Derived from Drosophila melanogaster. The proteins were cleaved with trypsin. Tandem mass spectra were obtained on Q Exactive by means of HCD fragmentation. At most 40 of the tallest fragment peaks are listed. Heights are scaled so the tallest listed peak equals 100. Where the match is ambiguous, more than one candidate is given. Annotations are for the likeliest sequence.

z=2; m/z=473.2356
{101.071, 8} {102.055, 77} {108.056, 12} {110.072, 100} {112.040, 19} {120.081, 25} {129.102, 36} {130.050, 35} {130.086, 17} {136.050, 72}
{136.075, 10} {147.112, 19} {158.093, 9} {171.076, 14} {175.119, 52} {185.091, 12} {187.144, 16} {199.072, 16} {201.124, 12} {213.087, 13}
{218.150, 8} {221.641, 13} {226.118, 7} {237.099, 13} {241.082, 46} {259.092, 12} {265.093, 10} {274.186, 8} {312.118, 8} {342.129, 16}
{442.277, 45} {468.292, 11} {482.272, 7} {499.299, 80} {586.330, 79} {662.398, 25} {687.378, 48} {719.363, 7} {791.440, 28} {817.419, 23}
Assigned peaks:
- y1 +R, 175.119
- y2 +V, 274.186
- y4 +PA, 442.277
- y4 2+, 221.641
- y5 +G, 499.299
- y6 +S, 586.330
- y7 +T, 687.378
- b1 +[Acetyl]-S, 130.050
- b2 +E, 259.092
- y1-NH3, 158.093
- y5-NH3, 482.272
- b2-H2O, 241.082
- b3-H2O, 342.129
- a1, 102.055
- int. GPA, 226.118
Possible sequences:
1. [Acetyl]-SETSGPAVR 99%
PTMs: acetylation on the N-terminus
Chemical formula: C38H64N12O16
Calculated mass: 944.4563 Da
Error: +0.3 ppm
Cleavages seen: 7 of 8
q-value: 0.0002
Protein match: Activator 1 subunit 5 (RfC3, Q9VKW3)
Location: 2-10
Taxon: Drosophila melanogaster
Measured neutral mass: 944.457 Da
Order not shown by the fragments: P6-A7